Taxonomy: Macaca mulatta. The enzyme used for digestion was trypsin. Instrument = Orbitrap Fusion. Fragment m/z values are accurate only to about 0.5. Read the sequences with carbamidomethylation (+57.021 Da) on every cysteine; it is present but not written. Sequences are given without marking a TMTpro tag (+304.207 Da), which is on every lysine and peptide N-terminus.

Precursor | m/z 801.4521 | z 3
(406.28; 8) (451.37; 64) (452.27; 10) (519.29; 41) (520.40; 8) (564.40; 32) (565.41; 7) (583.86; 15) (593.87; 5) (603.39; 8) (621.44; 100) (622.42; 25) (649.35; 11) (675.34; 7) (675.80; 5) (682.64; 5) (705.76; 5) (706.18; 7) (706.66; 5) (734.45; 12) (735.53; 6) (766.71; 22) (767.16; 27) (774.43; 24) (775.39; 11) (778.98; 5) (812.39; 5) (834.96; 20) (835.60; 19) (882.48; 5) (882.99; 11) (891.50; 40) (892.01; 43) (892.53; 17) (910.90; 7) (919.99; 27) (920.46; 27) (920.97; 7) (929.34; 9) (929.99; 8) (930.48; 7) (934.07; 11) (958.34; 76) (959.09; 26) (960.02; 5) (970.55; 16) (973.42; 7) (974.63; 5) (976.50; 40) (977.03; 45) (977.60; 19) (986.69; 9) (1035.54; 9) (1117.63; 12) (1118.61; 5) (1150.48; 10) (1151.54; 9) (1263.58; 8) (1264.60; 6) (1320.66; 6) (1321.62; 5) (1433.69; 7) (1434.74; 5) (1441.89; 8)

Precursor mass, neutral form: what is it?
2401.334 Da, from (m/z − 1.00728) × 3.

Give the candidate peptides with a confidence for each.
TLPGTPVFSYGDEIGLK (99%)

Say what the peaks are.
406.28 = b1 | 451.37 = y1 | 452.27 = y1 M+1 | 519.29 = b2 | 520.40 = b2 M+1 | 564.40 = y2 | 565.41 = y2 M+1 | 593.87 = b9-H2O^2 | 621.44 = y3 | 622.42 = y3 M+1 | 675.34 = b10-H2O^2 | 734.45 = y4 | 735.53 = y4 M+1 | 766.71 = y11^2 | 774.43 = b5 | 775.39 = b5 M+1 | 834.96 = b13^2 | 882.48 = b14-H2O^2 | 891.50 = b14^2 | 910.90 = b15-H2O^2 | 920.46 = b15^2 | 970.55 = b7 | 976.50 = b16^2 | 1035.54 = y7 | 1117.63 = b8 | 1118.61 = b8 M+1

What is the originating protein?
Amino acid transporter heavy chain SLC3A2 (EGK_06090, G7NCR8), residues 490 to 506 (not unique: other genes encoding it, 1).